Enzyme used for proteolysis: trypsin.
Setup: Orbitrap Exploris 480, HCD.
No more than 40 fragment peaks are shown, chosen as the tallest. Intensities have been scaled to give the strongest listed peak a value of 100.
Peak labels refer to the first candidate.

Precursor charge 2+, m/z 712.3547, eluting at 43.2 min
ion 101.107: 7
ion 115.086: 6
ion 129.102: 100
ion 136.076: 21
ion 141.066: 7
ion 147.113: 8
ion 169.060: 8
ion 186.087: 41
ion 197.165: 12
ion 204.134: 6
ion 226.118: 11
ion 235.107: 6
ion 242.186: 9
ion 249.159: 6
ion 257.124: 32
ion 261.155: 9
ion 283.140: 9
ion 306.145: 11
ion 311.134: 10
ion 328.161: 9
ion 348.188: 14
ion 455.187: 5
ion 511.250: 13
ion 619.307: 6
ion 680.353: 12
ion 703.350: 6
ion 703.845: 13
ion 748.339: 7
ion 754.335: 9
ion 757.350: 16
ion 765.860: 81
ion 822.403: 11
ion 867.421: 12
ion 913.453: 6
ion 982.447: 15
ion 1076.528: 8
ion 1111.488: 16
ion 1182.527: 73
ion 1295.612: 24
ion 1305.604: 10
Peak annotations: 147.113: y1 +K; 204.134: y2 +G; 261.155: y3 +G; 348.188: y4 +S; 511.250: y5 +Y; 754.335: y7 +NE; 867.421: y8 +L; 982.447: y9 +D; 1111.488: y10 +E; 1182.527: y11 +A; 1295.612: y12 +I; 242.186: b2 +KI; 913.453: b8; 1076.528: b9 +Y; 129.102: y1-H2O; 101.107: a1; 703.350: parent-H2O++; 703.845: parent-NH3++; 136.076: immonium Y
Rank 1: KIAEDLNEYSGGK (firm)
Elemental formula: C61H98N16O23
Theoretical neutral mass: 1422.6991 Da
Share of listed intensity explained: 54%
Backbone bonds with an ion: 11 of 12
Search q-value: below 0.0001
Order taken from the database: N7-E8